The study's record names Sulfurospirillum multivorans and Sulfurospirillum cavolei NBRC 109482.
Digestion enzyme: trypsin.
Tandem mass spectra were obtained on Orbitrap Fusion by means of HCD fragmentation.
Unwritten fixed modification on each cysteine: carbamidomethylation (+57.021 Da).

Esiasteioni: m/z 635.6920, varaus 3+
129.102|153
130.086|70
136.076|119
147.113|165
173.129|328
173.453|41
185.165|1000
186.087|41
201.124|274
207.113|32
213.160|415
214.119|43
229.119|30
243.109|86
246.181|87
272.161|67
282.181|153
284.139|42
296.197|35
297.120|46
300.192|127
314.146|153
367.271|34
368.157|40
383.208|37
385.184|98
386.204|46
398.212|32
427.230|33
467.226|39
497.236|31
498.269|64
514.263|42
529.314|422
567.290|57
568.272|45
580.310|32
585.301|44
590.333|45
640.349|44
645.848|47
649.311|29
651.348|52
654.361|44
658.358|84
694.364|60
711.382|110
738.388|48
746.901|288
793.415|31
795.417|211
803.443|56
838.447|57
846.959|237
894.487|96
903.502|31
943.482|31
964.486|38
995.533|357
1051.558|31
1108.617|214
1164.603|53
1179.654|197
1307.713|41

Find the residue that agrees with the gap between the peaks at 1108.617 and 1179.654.
Taking the difference yields 71.037, in agreement with alanine (A), residue mass 71.037.

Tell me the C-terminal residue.
Lysine (K)

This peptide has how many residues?
17 residues.

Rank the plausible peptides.
VLSIANQAITVHEPWVK (prob. 99%)

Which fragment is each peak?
{"147.11": "y1", "246.18": "y2", "529.31": "y4", "658.36": "y5", "795.42": "y6", "398.21": "y6 2+", "894.49": "y7", "995.53": "y8", "498.27": "y8 2+", "1108.62": "y9", "1179.65": "y10", "590.33": "y10 2+", "1307.71": "y11", "654.36": "y11 2+", "711.38": "y12 2+", "746.90": "y13 2+", "803.44": "y14 2+", "846.96": "y15 2+", "903.50": "y16 2+", "213.16": "b2", "300.19": "b3", "129.10": "y1-H2O", "130.09": "y1-NH3", "640.35": "y5-H2O", "645.85": "y11-NH3 2+", "738.39": "y13-NH3 2+", "838.45": "y15-NH3 2+", "282.18": "b3-H2O", "185.17": "a2", "173.13": "internal-LS-CO", "186.09": "internal-AN", "201.12": "internal-LS", "243.11": "internal-NQ", "272.16": "internal-SIA", "284.14": "internal-PW", "314.15": "internal-ANQ", "383.21": "internal-PWV", "385.18": "internal-ANQA", "386.20": "internal-SIAN", "427.23": "internal-IANQ", "467.23": "internal-TVHE"}

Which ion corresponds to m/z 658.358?
Assignment for m/z 658.358: y5, i.e. the last 5 residues (EPWVK), charge 1+.

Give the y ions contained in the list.
y1, y2, y4, y5, y6, y7, y8, y9, y10, y11, y12, y13, y14, y15 and y16.

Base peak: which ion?
The identity of the m/z 185.165 peak is a2: the first 2 residues (VL), charge 1+, minus CO.

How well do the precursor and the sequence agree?
A theoretical m/z of 635.6913 puts the error at +1.1 ppm.